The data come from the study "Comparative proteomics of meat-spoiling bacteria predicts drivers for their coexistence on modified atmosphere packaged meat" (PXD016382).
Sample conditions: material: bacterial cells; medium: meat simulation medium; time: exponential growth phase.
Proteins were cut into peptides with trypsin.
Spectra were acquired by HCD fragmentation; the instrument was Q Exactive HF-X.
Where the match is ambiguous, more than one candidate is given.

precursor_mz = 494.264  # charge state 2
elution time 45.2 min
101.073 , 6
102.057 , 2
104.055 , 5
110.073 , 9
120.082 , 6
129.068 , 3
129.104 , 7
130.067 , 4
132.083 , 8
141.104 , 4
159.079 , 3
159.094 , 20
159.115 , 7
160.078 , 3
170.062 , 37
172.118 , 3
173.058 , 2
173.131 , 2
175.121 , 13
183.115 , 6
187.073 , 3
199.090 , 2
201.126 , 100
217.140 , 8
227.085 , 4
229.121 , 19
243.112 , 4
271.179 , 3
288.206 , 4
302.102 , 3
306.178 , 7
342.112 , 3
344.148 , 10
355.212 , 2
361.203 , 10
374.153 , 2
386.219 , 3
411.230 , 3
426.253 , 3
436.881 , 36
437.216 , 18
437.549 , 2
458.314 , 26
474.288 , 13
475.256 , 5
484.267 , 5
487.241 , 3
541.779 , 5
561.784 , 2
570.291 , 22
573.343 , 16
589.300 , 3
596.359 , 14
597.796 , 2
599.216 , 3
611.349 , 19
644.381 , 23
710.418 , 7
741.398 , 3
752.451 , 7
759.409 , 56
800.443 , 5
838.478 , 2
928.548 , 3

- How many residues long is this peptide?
  9 amino acid residues.

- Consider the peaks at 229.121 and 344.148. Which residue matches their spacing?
  The residue mass of aspartate (D) is 115.027, which matches the gap of 115.027.

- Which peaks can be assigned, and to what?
  - y1 +R, 175.121
- y2 +I, 288.206
- y4 +GI, 458.314
- y5 +D, 573.343
- y6 +A, 644.381
- y7 +D, 759.409
- b2 +DL, 229.121
- b3 +D, 344.148
- y2-NH3, 271.179
- y7-H2O, 741.398
- a2, 201.126
- int(DA-CO), 159.079
- int(DG), 173.058
- int(DA), 187.073
- int(DAD), 302.102

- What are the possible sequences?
  DLDADGIIR [99%]
Probable co-eluting peptide: MINQMIGVGIAHAK, charge 3, m/z 494.94; its peaks: y3 355.212, y4 426.253, b4 487.241, y6 596.359, y8 752.451